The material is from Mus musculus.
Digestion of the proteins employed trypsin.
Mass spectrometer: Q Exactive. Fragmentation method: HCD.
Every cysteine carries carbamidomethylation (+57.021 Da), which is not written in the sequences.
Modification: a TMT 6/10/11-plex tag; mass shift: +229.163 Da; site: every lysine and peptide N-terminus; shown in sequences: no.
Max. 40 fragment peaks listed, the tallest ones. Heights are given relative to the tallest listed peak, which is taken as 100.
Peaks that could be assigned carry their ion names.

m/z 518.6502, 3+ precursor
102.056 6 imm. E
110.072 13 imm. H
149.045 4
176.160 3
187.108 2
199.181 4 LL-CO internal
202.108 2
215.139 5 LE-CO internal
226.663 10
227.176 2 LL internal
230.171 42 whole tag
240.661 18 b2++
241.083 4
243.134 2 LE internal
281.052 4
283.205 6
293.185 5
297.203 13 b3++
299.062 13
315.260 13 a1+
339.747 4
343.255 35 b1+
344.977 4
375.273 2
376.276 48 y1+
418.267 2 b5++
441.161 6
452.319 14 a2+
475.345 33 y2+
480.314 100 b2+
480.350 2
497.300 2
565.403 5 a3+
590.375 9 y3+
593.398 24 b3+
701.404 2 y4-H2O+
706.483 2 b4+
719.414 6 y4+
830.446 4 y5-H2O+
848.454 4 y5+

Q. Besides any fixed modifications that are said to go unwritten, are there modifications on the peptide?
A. No reportable modification.

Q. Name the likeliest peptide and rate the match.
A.
  IHLLEEDVK, 99%

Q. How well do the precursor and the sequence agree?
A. The mass error is +3.7 ppm, as the calculated m/z is 518.6483.